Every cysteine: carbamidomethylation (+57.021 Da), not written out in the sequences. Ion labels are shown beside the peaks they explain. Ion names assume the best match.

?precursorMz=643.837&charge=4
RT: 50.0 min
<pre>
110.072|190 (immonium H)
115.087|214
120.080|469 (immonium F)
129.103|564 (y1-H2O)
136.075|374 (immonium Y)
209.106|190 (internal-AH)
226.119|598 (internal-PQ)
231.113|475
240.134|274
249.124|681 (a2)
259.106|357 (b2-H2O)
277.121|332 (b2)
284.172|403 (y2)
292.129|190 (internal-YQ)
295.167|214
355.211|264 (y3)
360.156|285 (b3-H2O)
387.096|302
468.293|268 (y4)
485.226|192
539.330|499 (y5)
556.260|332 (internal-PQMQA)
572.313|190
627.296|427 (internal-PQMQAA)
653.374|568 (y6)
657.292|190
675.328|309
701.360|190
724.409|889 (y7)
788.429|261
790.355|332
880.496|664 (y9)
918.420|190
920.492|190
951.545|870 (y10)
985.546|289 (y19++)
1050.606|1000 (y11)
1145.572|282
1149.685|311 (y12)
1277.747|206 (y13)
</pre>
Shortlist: {"EFTPQMQAAYQKVVAGVANALAHK": "99%"}
Modified residues: none
Formula: C115H182N32O33S
Calculated monoisotopic mass: 2571.3268 Da
Matched intensity: 75%
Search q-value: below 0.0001
Protein match: Hemoglobin subunit delta (HBD, P02042)
Order taken from the database: E1-F2, T3-Q5, M6-Q11, G16-V17, H23-K24

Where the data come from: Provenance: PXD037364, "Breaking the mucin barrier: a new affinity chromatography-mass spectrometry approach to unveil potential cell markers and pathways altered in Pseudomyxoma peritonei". The study's record names Homo sapiens and Trypanosoma cruzi cruzi. The study develops an affinity chromatography protocol to deplete glycoproteins, albumin and immunoglobulins from mucinous pseudomyxoma peritonei tumours so that their proteome can be measured. Soft and hard mucin samples from low- and high-grade tumours were compared with control appendix and normal colon tissue by SWATH label-free quantification. Peptides were produced with trypsin as the protease. The mass spectrometer used for acquisition was TripleTOF 6600.